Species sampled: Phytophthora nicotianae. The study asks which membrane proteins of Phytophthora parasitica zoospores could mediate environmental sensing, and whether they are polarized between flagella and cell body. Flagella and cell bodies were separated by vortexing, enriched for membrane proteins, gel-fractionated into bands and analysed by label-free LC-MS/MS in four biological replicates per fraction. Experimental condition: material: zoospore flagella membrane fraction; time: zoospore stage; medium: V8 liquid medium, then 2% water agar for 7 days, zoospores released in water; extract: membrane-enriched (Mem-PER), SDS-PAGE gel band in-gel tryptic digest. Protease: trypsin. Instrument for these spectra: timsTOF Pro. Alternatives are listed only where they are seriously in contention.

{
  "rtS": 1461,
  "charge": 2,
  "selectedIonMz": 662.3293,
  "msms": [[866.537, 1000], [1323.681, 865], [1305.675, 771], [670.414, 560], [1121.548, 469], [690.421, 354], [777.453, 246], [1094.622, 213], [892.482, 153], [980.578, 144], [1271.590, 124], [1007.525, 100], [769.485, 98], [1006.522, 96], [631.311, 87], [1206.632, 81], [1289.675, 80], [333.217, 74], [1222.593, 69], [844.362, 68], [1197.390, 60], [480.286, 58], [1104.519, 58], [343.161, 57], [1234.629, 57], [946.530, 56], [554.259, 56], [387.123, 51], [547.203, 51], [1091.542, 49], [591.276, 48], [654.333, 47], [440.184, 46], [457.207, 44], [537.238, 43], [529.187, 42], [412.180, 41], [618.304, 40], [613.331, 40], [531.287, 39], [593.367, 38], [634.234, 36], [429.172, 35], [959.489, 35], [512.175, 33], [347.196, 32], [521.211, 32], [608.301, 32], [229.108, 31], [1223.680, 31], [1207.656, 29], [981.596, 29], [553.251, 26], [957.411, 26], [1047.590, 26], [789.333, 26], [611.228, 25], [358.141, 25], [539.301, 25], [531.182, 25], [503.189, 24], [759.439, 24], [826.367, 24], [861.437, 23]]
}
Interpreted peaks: 333.217 is y3; 480.286 is y4; 593.367 is y5; 690.421 is y6; 777.453 is y7; 892.482 is y8; 1006.522 is y9; 1121.548 is y10; 1222.593 is y11; 547.203 is b5; 634.234 is b6; 844.362 is b8; 759.439 is y7-H2O; 1104.519 is y10-NH3; 529.187 is b5-H2O; 826.367 is b8-H2O; 1007.525 is y9 isotope
Candidates:
#1 TTDNDSPLFSVK (very strong, 99%)
Precursor mass error: +6.5 ppm
Share of listed intensity explained: 27%
Probable co-eluting peptide: VENNPVPLIAEK, 2+, precursor 661.87. Ions: 343.161 is b3; 347.196 is y3; 457.207 is b4; 554.259 is b5; 670.414 is y6; 769.485 is y7; 866.537 is y8; 980.578 is y9; 1047.590 is b10; 1094.622 is y10